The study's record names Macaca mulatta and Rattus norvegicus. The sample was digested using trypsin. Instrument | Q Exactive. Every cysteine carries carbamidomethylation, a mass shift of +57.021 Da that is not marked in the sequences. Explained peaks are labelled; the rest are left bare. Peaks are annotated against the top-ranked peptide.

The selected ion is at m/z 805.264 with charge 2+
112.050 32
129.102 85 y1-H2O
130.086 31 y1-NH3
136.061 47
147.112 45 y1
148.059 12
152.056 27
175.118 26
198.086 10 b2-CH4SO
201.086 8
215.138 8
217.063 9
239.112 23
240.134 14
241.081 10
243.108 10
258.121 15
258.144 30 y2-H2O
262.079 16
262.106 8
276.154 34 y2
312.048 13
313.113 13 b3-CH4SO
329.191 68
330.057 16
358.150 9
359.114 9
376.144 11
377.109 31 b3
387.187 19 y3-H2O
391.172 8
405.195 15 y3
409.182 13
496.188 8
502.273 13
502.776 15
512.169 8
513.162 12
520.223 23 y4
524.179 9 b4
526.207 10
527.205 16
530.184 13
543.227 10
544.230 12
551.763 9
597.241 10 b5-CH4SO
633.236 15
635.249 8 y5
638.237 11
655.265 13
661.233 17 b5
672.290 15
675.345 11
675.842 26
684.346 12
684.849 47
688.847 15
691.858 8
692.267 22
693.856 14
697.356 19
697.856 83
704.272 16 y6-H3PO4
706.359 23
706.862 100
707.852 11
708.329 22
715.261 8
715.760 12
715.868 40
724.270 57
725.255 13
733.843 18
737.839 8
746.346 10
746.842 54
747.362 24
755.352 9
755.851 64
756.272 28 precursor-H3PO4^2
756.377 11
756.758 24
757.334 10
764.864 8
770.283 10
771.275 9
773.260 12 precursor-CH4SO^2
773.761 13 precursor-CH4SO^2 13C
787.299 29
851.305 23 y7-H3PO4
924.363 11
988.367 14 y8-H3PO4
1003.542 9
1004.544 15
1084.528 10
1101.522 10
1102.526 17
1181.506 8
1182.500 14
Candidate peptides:
* M(+15.99)NDFHM(+15.99)S(+79.97)DDEEK (secure)
Mods: oxidation on M1, oxidation on M6 and phosphorylation on S7 | Chemical formula: C60H89N16O30PS2 | Theoretical neutral mass: 1608.5110 Da | Share of listed intensity explained: 24% | Bonds covered: 8 of 11 | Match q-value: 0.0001 | Observed mass: 1608.513 Da | Order taken from the database: M1-D3, M6-S7